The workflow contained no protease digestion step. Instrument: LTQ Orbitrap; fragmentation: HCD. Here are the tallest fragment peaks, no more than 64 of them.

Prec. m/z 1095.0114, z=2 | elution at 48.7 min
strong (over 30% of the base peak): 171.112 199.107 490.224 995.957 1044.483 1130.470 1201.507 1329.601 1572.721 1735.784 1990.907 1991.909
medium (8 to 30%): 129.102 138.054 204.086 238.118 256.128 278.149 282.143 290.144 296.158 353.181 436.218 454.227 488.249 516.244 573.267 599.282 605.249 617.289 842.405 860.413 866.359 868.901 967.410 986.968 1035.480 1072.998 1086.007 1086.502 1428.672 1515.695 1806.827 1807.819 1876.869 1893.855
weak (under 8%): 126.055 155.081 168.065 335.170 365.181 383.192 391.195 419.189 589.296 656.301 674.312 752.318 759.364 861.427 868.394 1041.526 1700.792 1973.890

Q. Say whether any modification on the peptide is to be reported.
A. Modifications to report: none.

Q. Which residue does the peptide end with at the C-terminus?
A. Aspartate, written D.

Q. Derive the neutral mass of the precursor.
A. 2188.008 Da, found by subtracting 1.00728 from the m/z and multiplying the difference by 2.

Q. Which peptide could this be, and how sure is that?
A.
1) TPPSAYGSVKAYTNFDAERD	secure, 99%

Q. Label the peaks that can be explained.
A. y2 (290.144), y3 (419.189), y4 (490.224), y5 (605.249), y6 (752.318), y7 (866.359), y8 (967.410), y9 (1130.470), y10 (1201.507), y11 (1329.601), y12 (1428.672), y13 (1515.695), y14 (1572.721), y15 (1735.784), y15^2 (868.394), y16 (1806.827), y17 (1893.855), y18 (1990.907), y18^2 (995.957), y19^2 (1044.483), b2 (199.107), b3 (296.158), b4 (383.192), b5 (454.227), b6 (617.289), b7 (674.312), b9 (860.413), y18-NH3 (1973.890), y19-H2O^2 (1035.480), b3-H2O (278.149), b4-H2O (365.181), b5-H2O (436.218), b6-H2O (599.282), b7-H2O (656.301), b9-H2O (842.405), b11-H2O (1041.526), a2 (171.112), a6 (589.296), parent-H2O^2 (1086.007), parent-NH3^2 (1086.502), PSA-H2O internal (238.118), PSA internal (256.128), PPS internal (282.143), PPSA internal (353.181), PPSAY internal (516.244), PPSAYG internal (573.267), y15^2 isotope (868.901), y16 isotope (1807.819), y18 isotope (1991.909)

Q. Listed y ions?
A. y2, y3, y4, y5, y6, y7, y8, y9, y10, y11, y12, y13, y14, y15, y16, y17, y18 and y19.

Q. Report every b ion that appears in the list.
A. b2, b3, b4, b5, b6, b7 and b9.

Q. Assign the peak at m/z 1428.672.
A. The ion y12 gives the peak at m/z 1428.672; it corresponds to the last 12 residues (VKAYTNFDAERD), charge 1+.